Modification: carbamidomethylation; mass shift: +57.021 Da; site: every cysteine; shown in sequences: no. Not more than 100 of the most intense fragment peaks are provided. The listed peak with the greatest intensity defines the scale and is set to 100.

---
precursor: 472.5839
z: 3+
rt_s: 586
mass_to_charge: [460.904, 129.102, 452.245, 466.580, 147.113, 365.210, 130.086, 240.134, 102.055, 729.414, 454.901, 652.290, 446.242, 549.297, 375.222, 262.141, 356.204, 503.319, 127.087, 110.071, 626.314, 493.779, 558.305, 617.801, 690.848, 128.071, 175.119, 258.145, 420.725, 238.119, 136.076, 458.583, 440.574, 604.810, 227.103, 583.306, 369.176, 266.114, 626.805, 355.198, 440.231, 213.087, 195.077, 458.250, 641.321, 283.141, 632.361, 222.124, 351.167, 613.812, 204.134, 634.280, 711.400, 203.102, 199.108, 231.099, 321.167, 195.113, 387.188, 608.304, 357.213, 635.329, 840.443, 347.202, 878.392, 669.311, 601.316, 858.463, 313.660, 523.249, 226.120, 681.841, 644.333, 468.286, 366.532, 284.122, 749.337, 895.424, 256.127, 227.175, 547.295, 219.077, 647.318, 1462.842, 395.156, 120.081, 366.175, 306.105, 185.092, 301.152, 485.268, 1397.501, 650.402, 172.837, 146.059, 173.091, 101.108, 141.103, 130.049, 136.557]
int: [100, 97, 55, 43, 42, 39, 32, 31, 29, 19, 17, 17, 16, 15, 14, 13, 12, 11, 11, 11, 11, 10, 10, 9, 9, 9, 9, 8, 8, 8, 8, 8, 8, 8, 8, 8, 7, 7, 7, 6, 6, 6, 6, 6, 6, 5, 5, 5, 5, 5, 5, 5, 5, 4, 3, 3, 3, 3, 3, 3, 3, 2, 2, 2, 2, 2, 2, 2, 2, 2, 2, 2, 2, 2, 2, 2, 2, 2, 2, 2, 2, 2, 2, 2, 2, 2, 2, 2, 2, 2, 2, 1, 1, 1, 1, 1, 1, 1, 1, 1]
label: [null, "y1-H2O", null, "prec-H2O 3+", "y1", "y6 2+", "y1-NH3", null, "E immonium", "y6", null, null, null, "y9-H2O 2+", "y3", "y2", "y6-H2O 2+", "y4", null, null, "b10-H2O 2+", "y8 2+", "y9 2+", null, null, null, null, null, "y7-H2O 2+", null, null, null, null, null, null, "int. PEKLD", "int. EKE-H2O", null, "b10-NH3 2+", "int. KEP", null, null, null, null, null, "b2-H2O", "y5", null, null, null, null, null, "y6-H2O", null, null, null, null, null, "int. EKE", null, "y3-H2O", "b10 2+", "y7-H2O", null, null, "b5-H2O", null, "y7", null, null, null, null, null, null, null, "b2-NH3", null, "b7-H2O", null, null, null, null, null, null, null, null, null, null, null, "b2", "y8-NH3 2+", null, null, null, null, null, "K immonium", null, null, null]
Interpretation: [Carbamyl]-EKEKEPEKLDK (confidence 0.99)
Modifications: carbamylation on the N-terminus
Error: -0.4 ppm
Bonds covered: 9 of 10
From protein: Splicing factor 3B subunit 2 (SF3B2, Q13435)
Location: 402-412
Protein's organism: Homo sapiens
Neutral mass: 1414.730 Da

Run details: This one is from Homo sapiens. Experimental condition: strain: LoVo. Proteins were digested with trypsin. How were the ions fragmented? By HCD.